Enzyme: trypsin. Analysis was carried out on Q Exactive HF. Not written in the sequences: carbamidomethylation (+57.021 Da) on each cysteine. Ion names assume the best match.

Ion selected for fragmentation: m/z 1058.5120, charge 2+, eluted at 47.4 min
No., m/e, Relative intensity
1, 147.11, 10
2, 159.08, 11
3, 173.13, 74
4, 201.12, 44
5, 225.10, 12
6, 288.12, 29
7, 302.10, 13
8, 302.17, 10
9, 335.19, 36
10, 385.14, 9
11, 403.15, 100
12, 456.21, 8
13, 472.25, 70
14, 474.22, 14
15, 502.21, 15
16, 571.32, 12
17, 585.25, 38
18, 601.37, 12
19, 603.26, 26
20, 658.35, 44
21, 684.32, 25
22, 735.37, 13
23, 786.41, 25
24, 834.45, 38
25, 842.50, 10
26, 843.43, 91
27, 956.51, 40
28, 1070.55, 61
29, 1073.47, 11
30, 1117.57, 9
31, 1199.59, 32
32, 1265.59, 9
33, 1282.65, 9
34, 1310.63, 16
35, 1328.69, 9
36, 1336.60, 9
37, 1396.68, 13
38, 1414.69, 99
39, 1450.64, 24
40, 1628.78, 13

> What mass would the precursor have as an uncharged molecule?
Taking the proton mass 1.00728 off the m/z and then multiplying by 2 gives 2115.009 Da.

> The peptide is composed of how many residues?
Residue count: 21.

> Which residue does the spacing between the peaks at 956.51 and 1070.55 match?
The step is 114.04; asparagine (N) has residue mass 114.04 and matches it.

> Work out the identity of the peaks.
147.11: y1 +K | 335.19: y3 +ST | 472.25: y4 +H | 571.32: y5 +V | 658.35: y6 +S | 786.41: y8 +GA | 843.43: y9 +G | 956.51: y10 +L | 1070.55: y11 +N | 1199.59: y12 +E | 1414.69: y14 +SQ | 1628.78: y16 +DV | 201.12: b2 +TV | 302.17: b3 +T | 603.26: b6 +GED | 1310.63: y13-NH3 | 1396.68: y14-H2O | 585.25: b6-H2O | 684.32: b7-H2O | 173.13: a2 | 159.08: internal TG | 225.10: internal HS | 288.12: internal TGE | 302.10: internal GED | 403.15: internal TGED

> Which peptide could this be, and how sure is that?
TVTGEDVSQENLGGASVHSTK
Assignment confidence: confident

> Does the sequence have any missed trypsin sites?
None.

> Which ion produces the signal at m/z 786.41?
The annotation at m/z 786.41 is y8, which stands for the last 8 residues (GASVHSTK), charge 1+.

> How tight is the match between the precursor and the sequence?
Compared with the calculated m/z (1058.5113), the error amounts to +0.7 ppm.

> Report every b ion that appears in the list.
b2, b3 and b6.